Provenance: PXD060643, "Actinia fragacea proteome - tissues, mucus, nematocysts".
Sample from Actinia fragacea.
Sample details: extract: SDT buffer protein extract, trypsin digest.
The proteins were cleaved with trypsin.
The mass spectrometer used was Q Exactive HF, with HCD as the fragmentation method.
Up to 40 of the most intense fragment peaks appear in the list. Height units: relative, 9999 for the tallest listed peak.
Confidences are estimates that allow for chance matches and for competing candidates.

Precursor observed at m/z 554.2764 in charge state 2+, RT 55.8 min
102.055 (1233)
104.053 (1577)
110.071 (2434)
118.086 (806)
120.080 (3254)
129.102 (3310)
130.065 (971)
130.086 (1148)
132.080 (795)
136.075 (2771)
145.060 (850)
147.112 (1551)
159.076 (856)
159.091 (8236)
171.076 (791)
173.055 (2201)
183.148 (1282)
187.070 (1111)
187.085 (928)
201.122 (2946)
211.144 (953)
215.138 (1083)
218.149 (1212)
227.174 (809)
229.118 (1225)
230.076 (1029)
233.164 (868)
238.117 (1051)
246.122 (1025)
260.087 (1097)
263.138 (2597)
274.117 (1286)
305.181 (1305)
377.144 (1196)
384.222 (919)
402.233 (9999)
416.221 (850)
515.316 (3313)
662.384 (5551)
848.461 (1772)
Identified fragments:
y1 +K	147.112
y2 +A	218.149
y3 +S	305.181
y4 +P	402.233
y5 +L	515.316
y6 +F	662.384
y7 +W	848.461
b2 +DG	173.055
b3 +S	260.087
y1-H2O	129.102
y1-NH3	130.086
y2-NH3	201.122
y4-H2O	384.222
y7-NH3^2	416.221
a2	145.060
int SA	159.076
int LP-CO	183.148
int LP	211.144
int SW-CO	246.122
int SW	274.117
F immonium	120.080
W immonium	159.091
Candidate peptides:
#1 DGSWFLPSAK (prob. 99%)
Modifications: none | Monoisotopic mass: 1106.5397 Da | Mass error: -1.3 ppm | Backbone bonds with an ion: 8 of 9 | Protein: 3-mercaptopyruvate sulfurtransferase-like (LOC116288800, A0A6P8HFY5) | Position in protein: 27-36 | Order not fixed by the main ion series: D1-G2